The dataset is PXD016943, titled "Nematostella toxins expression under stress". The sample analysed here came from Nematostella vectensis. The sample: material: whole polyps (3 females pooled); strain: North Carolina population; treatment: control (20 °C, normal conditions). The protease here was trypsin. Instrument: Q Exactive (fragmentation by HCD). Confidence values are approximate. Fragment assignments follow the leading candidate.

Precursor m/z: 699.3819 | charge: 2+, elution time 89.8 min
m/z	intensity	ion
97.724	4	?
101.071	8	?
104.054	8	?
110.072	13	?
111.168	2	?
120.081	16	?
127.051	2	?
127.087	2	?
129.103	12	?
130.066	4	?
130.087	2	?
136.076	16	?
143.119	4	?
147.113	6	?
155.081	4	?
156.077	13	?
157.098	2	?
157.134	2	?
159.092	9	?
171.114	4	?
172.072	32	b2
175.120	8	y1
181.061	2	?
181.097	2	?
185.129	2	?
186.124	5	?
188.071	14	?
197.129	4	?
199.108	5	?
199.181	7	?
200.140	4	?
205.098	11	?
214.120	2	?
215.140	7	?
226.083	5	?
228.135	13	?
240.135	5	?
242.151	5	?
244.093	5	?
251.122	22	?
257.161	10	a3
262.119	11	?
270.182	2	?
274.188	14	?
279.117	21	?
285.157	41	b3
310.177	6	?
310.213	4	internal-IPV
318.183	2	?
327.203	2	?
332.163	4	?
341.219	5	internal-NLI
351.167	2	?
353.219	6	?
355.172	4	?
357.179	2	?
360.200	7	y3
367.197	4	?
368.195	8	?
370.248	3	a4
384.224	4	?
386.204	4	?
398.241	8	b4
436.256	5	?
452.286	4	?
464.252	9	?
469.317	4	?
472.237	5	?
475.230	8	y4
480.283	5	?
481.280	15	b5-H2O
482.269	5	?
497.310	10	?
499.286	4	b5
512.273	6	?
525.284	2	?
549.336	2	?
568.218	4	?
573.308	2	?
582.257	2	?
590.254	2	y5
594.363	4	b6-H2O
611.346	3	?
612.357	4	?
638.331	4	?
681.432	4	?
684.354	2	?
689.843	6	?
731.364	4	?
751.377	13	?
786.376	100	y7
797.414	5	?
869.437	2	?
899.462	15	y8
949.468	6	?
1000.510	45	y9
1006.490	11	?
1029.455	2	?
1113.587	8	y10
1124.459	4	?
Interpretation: GNLITIPVDDNAR [probable]
Molecular formula: C59H100N18O21 | Error: +13.0 ppm | Residues whose order the peaks leave open: G1-N2, P7-V8, N11-A12